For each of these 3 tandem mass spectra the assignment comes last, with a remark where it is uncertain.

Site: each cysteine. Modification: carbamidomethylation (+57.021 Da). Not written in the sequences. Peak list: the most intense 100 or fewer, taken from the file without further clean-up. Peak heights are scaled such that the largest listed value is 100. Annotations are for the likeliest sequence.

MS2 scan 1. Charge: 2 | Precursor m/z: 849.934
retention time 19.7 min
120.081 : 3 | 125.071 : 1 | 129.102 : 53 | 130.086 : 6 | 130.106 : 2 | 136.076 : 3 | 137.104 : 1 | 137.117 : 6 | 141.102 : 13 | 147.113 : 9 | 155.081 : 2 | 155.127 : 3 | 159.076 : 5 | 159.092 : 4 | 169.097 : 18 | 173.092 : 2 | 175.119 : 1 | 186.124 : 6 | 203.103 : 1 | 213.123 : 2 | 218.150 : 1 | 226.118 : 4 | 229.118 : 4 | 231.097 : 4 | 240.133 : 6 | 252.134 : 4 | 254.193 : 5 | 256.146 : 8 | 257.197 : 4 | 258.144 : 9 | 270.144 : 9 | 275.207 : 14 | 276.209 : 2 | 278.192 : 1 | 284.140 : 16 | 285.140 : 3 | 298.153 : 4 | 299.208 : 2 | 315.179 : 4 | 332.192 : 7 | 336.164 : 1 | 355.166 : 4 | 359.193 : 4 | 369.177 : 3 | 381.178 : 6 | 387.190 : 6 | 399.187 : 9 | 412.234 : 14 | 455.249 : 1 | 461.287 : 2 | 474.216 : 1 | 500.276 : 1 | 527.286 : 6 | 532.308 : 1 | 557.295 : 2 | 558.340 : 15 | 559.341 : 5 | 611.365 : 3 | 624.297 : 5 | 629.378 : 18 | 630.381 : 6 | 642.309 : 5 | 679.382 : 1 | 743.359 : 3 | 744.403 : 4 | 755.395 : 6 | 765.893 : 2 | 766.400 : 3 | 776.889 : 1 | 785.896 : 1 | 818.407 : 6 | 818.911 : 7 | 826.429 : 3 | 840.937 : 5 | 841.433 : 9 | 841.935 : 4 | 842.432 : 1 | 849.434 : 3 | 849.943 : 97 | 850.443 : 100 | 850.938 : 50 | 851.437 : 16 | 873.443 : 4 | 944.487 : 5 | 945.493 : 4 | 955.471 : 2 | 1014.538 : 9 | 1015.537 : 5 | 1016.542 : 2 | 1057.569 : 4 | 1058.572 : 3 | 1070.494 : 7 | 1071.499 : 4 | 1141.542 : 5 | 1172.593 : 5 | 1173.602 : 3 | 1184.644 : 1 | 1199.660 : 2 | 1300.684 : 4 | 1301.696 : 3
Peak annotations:
147.113  y1 +K
275.207  y2 +K
461.287  y3 +W
558.340  y4 +P
629.378  y5 +A
744.403  y6 +D
873.443  y7 +E
944.487  y8 +A
1057.569  y9 +L
1172.593  y10 +D
1300.684  y11 +K
765.893  y13 2+ +TE
169.097  b2 +PA
270.144  b3 +T
399.187  b4 +E
527.286  b5 +K
642.309  b6 +D
755.395  b7 +L
826.429  b8 +A
955.471  b9 +E
1070.494  b10 +D
1141.542  b11 +A
776.889  b14 2+ +PWK
129.102  y1-H2O
130.086  y1-NH3
257.197  y2-H2O
252.134  b3-H2O
381.178  b4-H2O
624.297  b6-H2O
141.102  a2
840.937  precursor-H2O 2+
841.433  precursor-NH3 2+
849.943  precursor 2+
155.081  internal AT-H2O
173.092  internal AT
203.103  internal TE-CO
229.118  internal DL
231.097  internal TE
240.133  internal EK-H2O
256.146  internal PW-CO
258.144  internal EK
284.140  internal PW
315.179  internal WK
359.193  internal TEK
412.234  internal PWK
474.216  internal TEKD
159.092  imm W
130.106  y1-H2O isotope
276.209  y2 isotope
285.140  internal PW isotope
559.341  y4 isotope
630.381  y5 isotope
841.935  precursor-NH3 2+ isotope
842.432  precursor-NH3 2+ 2nd isotope
850.443  precursor 2+ isotope
850.938  precursor 2+ 2nd isotope
851.437  precursor 2+ 3rd isotope
945.493  y8 isotope
1058.572  y9 isotope
1071.499  b10 isotope
1173.602  y10 isotope
1301.696  y11 isotope
Plausible peptides:
- PATEKDLAEDAPWKK (prob. 99%)
Chemical formula: C76H119N19O25 | Matched intensity: 84% | Backbone bonds with an ion: 13 of 14 | Order not fixed by the main ion series: P1-A2

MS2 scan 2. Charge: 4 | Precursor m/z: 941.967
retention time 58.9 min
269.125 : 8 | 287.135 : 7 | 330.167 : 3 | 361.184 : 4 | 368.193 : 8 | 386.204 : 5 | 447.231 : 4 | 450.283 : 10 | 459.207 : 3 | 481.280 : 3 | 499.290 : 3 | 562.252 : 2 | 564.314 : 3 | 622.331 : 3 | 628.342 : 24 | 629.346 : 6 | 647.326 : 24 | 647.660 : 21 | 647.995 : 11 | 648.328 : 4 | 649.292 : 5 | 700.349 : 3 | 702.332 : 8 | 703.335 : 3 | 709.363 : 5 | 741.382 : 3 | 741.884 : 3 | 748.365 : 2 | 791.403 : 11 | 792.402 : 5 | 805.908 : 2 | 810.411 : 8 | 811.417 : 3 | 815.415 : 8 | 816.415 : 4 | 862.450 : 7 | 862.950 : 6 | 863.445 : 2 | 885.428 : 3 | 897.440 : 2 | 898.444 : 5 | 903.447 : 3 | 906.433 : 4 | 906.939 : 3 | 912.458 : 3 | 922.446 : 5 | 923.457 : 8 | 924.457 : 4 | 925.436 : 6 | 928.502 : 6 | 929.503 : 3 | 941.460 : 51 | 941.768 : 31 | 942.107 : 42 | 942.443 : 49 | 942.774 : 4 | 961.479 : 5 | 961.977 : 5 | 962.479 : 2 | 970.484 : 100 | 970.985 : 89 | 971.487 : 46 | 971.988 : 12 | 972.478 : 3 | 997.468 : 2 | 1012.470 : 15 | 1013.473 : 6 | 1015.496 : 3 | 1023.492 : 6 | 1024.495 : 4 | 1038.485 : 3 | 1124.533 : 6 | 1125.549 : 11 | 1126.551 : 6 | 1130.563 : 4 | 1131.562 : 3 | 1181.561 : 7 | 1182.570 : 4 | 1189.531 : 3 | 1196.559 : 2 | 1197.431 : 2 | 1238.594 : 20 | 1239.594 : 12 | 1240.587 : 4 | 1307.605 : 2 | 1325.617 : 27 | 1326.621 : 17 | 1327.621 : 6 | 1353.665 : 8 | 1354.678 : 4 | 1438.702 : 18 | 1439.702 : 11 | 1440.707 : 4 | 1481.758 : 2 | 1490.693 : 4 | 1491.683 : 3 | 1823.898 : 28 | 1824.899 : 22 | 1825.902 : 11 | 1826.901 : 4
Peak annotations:
450.283  y3 +FRK
622.331  y5 +GD
709.363  y6 +S
810.411  y7 +T
925.436  y8 +D
1012.470  y9 +S
1125.549  y10 +I
1353.665  y12 +DI
1481.758  y13 +K
741.382  y13 2+
805.908  y14 2+ +E
862.450  y15 2+ +L
970.484  y17 2+ +TD
647.326  y17 3+
961.479  y17-H2O 2+
330.167  internal TDL
459.207  internal TDLE
647.660  y17 3+ isotope
647.995  y17 3+ 2nd isotope
648.328  y17 3+ 3rd isotope
741.884  y13 2+ isotope
811.417  y7 isotope
862.950  y15 2+ isotope
863.445  y15 2+ 2nd isotope
961.977  y17-H2O 2+ isotope
962.479  y17-H2O 2+ 2nd isotope
970.985  y17 2+ isotope
971.487  y17 2+ 2nd isotope
971.988  y17 2+ 3rd isotope
1013.473  y9 isotope
1126.551  y10 isotope
1354.678  y12 isotope
Plausible peptides:
- ELQEIN(deam)RVYKEMYKTDLEKDIISDTSGDFRK (prob. 50%)
- ELQ(deam)EINRVYKEMYKTDLEKDIISDTSGDFRK (prob. 35%)
- ELQEINRVYKEMYKTDLEKDIISDTSGDFRK at M+1 (prob. 5%)

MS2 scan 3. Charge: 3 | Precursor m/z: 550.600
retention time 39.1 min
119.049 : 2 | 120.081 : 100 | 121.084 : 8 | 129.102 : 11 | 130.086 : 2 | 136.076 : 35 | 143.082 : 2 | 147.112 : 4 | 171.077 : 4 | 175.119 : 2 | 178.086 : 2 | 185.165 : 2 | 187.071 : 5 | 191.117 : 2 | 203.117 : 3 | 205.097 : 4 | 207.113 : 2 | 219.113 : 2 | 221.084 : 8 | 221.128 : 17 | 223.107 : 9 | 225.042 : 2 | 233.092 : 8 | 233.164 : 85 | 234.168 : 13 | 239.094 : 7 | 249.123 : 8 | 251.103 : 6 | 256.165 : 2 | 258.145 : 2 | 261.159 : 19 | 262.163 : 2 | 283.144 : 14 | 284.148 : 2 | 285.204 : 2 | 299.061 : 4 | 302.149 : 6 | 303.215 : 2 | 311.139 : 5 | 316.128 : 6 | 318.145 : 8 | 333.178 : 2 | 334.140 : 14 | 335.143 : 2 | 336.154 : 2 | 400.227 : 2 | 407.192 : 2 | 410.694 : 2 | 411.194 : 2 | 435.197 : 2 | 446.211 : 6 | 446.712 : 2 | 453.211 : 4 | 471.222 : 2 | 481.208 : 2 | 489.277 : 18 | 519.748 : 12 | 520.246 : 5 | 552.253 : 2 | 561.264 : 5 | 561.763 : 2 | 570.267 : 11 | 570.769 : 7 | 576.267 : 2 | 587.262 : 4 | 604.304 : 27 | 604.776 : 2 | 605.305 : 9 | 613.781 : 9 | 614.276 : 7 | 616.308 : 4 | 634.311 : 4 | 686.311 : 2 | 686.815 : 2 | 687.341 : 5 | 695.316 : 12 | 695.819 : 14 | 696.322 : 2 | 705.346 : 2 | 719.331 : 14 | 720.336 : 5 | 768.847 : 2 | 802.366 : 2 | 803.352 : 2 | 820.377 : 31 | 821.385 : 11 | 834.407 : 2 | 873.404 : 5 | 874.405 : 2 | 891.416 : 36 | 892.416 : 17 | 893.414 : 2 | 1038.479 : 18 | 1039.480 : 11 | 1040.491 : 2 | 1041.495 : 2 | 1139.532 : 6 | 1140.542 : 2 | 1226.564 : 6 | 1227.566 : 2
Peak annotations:
333.178  y3 +KEG
489.277  y4 +R
604.304  y5 +D
719.331  y6 +D
820.377  y7 +T
410.694  y7 2+
891.416  y8 +A
446.211  y8 2+
1038.479  y9 +F
519.748  y9 2+
1139.532  y10 +T
570.267  y10 2+
1226.564  y11 +S
613.781  y11 2+
695.316  y12 2+ +Y
768.847  y13 2+ +F
261.159  b2 +LF
187.071  y2-H2O
802.366  y7-H2O
803.352  y7-NH3
873.404  y8-H2O
561.264  y10-H2O 2+
604.776  y11-H2O 2+
686.311  y12-H2O 2+
233.164  a2
191.117  internal FA-CO
219.113  internal FA
221.128  internal TF-CO
223.107  internal YS-CO
233.092  internal YS-H2O
249.123  internal TF
251.103  internal YS
258.145  internal KE
283.144  internal FY-CO
285.204  internal RK
311.139  internal FY
318.145  internal STF-H2O
336.154  internal STF
400.227  internal DRK
407.192  internal STFA
120.081  imm F
136.076  imm Y
121.084  imm F isotope
234.168  a2 isotope
262.163  b2 isotope
284.148  internal FY-CO isotope
446.712  y8 2+ isotope
520.246  y9 2+ isotope
561.763  y10-H2O 2+ isotope
570.769  y10 2+ isotope
605.305  y5 isotope
686.815  y12-H2O 2+ isotope
695.819  y12 2+ isotope
696.322  y12 2+ 2nd isotope
720.336  y6 isotope
821.385  y7 isotope
874.405  y8-H2O isotope
892.416  y8 isotope
893.414  y8 2nd isotope
1039.480  y9 isotope
1040.491  y9 2nd isotope
1041.495  y9 3rd isotope
1140.542  y10 isotope
1227.566  y11 isotope
Plausible peptides:
- LFYSTFATDDRKEG (prob. 99%)
Chemical formula: C74H108N18O25 | Matched intensity: 83% | Backbone bonds with an ion: 11 of 13 | Order not fixed by the main ion series: K12-G14

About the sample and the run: Organism: Homo sapiens. Method used for fragmentation: HCD.